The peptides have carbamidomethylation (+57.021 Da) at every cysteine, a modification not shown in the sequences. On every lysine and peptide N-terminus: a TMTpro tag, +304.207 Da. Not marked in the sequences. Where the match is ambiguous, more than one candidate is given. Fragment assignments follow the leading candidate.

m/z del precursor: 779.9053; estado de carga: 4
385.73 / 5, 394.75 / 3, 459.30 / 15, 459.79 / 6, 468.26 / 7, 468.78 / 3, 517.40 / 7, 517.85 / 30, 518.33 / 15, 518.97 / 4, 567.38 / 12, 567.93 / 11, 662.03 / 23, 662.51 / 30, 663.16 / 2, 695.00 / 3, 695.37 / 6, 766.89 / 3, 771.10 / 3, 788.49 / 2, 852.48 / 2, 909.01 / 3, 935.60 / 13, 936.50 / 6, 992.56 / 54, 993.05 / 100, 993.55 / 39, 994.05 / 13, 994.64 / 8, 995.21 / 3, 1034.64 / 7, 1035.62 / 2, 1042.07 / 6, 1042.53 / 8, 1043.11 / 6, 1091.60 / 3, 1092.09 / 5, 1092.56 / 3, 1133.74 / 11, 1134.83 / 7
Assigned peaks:
517.40  b2
517.85  b7++
567.38  b8++
662.03  y17+++
788.49  b5-H2O
935.60  b6
992.56  y17++
1034.64  b7
1035.62  b7 13C
1042.07  y18++
1091.60  y19++
1133.74  b8
1134.83  b8 13C
Peptide candidates: {"IVSTTEVVPALDDLNSHVTCSVYHR": "90%"}
Modifications: only the fixed ones
Calculated mass: 3115.5933 Da
Precursor error: -0.4 ppm
Organism: Macaca mulatta
Order not fixed by the main ion series: I1-V2, S3-E6, P9-R25

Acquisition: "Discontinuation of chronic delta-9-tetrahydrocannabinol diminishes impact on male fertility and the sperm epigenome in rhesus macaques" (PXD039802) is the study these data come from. Source species: Macaca mulatta. Sample conditions: run type: fraction series; material: seminal fluid; mixed conditions: pre-THC, moderate THC, heavy THC and post-discontinuation samples plus pooled reference. Cleavage enzyme: trypsin. Instrument used: Orbitrap Fusion. Fragment tolerance: 0.5 m/z.